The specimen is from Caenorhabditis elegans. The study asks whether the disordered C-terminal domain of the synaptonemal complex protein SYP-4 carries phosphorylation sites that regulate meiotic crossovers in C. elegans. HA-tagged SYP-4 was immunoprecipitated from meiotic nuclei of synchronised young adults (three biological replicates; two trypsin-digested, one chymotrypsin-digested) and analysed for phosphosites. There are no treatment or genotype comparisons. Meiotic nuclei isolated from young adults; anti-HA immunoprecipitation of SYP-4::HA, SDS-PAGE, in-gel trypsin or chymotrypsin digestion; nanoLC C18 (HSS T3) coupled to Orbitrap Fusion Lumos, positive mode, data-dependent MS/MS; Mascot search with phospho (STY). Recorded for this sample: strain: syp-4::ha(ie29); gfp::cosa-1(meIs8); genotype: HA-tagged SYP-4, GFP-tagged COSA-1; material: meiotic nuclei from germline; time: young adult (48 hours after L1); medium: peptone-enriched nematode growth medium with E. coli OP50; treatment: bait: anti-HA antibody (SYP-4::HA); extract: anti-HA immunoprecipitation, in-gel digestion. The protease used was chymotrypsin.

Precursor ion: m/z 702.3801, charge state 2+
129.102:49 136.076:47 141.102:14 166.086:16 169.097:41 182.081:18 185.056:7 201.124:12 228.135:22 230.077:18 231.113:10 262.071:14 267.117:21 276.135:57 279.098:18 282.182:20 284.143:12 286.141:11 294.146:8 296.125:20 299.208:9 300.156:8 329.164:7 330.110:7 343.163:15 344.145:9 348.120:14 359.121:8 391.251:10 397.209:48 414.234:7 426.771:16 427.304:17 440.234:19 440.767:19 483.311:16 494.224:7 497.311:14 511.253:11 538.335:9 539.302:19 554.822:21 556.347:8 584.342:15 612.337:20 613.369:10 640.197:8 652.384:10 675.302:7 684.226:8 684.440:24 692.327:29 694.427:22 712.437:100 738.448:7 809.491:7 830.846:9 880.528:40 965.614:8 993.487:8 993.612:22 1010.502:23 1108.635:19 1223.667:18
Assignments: y1 +Y at 182.081, y2 +N at 296.125, y6 at 692.327, b3 +KGL at 299.208, b4 +K at 427.304, b5 +E at 556.347, b6 +G at 613.369, b7 +V at 712.437, b8 +P at 809.491, b9 +A at 880.528, b9²⁺ at 440.767, b10 +L at 993.612, b10²⁺ at 497.311, b11 +D at 1108.635, b11²⁺ at 554.822, y2-NH3 at 279.098, y6-NH3 at 675.302, b2-NH3 at 169.097, b3-NH3 at 282.182, b5-H2O at 538.335, b7-H2O at 694.427, a7 at 684.440, a10 at 965.614, int. DN at 230.077, int. EGV at 286.141, int. ALD at 300.156, int. LDN at 343.163, int. PALD at 397.209, int. KEGV at 414.234, int. PALDN at 511.253, imm(Y) at 136.076
Top hit: KGLKEGVPALDNY
Estimated confidence: 0.99
Calculated monoisotopic mass: 1402.7456 Da; Precursor mass error: +0.0 ppm; Cleavages seen: 10 of 12; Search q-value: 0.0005; Protein match: Elongation factor 2 (eef-2, P29691); Residues: 836-848; Organism: Caenorhabditis elegans